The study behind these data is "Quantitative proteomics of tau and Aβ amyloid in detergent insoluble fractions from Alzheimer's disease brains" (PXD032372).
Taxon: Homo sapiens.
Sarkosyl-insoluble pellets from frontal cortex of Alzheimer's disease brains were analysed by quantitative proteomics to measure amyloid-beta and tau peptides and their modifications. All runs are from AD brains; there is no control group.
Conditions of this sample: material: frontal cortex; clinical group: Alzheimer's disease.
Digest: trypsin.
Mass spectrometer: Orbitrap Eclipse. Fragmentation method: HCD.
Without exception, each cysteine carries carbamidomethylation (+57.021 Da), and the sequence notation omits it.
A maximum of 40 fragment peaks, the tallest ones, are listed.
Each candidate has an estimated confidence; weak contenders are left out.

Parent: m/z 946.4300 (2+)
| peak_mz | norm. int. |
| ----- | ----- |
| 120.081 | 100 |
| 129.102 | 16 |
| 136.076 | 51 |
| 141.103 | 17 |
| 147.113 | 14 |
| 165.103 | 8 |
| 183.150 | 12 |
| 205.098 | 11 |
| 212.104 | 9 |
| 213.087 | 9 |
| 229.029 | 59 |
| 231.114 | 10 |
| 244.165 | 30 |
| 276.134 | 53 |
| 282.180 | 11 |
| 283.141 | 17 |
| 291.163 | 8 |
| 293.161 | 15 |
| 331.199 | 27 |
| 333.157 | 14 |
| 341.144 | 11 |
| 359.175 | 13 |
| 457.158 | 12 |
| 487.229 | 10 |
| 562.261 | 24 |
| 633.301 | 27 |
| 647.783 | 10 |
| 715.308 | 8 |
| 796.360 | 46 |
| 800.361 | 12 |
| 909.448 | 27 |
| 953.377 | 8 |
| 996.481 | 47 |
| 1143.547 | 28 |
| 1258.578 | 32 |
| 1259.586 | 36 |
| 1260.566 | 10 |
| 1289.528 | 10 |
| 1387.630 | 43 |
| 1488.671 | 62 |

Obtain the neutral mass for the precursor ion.
By the relation M = (m/z − 1.00728) × 2, M is 1890.845 Da.

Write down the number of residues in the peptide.
Its length is 17 residues.

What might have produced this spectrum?
AGFQTEDFSLYACASPK - confident

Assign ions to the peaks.
120.08 immonium F, 129.10 y1-H2O, 136.08 immonium Y, 147.11 y1, 205.10 int(GF), 244.17 y2, 276.13 b3, 331.20 y3, 333.16 int(GFQ), 487.23 b5-H2O, 562.26 y5, 633.30 y6, 796.36 y7, 800.36 y14-NH3(2+), 909.45 y8, 996.48 y9, 1143.55 y10, 1258.58 y11, 1259.59 y11 M+1, 1387.63 y12, 1488.67 y13

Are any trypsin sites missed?
It has none.

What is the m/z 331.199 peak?
m/z 331.199 is identified as y3, representing the last 3 residues (SPK), charge 1+.

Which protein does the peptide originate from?
Serine/threonine-protein kinase B-raf (BRAF, P15056), residues 736 to 752.